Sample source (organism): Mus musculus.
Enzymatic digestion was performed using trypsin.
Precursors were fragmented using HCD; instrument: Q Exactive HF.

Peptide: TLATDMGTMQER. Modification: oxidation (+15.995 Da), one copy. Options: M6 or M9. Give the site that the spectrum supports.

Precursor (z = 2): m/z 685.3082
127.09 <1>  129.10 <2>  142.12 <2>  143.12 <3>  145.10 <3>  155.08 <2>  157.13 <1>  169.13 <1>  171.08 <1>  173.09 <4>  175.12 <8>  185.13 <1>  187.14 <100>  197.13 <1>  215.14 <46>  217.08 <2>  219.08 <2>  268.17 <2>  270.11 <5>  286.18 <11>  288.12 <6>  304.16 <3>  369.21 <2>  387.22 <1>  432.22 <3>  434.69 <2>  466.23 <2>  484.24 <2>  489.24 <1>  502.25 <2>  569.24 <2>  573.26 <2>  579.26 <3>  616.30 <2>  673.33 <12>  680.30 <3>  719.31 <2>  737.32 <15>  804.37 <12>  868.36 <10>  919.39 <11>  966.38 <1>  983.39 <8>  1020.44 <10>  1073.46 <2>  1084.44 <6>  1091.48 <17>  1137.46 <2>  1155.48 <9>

The modification must be on M9, not on M6, to fit y4 at 579.26, y5 at 680.30 and y6 at 737.32. It sits on M9: TLATDMGTM[Oxidation]QER.

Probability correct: 0.99
Ion assignments:
145.10	int. AT-CO
155.08	int. AT-H2O
157.13	int. LA-CO
173.09	int. AT
175.12	y1
185.13	int. LA
187.14	a2
197.13	b2-H2O
215.14	b2
217.08	int. TD
268.17	b3-H2O
270.11	int. ATD-H2O
286.18	b3
288.12	int. ATD
304.16	y2
369.21	b4-H2O
387.22	b4
432.22	y3
434.69	y7²⁺
484.24	b5-H2O
502.25	b5
569.24	y10-H2O²⁺
579.26	y4
616.30	y5-CH4SO
673.33	y6-CH4SO
680.30	y5
719.31	y6-H2O
737.32	y6
804.37	y7-CH4SO
868.36	y7
919.39	y8-CH4SO
983.39	y8
1020.44	y9-CH4SO
1084.44	y9
1091.48	y10-CH4SO
1137.46	y10-H2O
1155.48	y10